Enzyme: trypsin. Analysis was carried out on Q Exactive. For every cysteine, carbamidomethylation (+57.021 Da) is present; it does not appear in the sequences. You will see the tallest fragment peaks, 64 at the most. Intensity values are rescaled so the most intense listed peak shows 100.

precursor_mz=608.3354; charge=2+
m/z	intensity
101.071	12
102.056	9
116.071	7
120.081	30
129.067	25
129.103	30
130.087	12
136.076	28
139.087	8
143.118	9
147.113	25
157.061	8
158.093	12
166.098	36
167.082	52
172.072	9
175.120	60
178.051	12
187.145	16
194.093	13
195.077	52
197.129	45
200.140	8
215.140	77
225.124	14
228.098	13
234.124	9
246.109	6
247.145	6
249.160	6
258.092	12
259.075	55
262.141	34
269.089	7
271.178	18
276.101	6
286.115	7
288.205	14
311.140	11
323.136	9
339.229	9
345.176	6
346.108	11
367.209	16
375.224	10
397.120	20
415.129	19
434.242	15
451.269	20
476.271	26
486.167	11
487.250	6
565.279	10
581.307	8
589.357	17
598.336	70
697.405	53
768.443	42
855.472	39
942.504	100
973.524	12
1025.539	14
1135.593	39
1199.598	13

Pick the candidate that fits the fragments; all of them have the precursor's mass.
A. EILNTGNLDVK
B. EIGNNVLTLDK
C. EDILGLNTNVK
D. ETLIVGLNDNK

Answer: B

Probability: 99%
Peak assignments: a1 = 102.056, y1-H2O = 129.103, y1-NH3 = 130.087, y1 = 147.113, a2 = 215.140, b2-H2O = 225.124, y2 = 262.141, y3 = 375.224, y4 = 476.271, y5 = 589.357, y9 = 973.524
Probable second peptide in the scan: QM(ox)SSAVFYLR/2 at m/z 609.31, with y1 = 175.120, b2 = 276.101, y2 = 288.205, y3 = 451.269, y4 = 598.336, y5 = 697.405, y6 = 768.443, y7 = 855.472, y8 = 942.504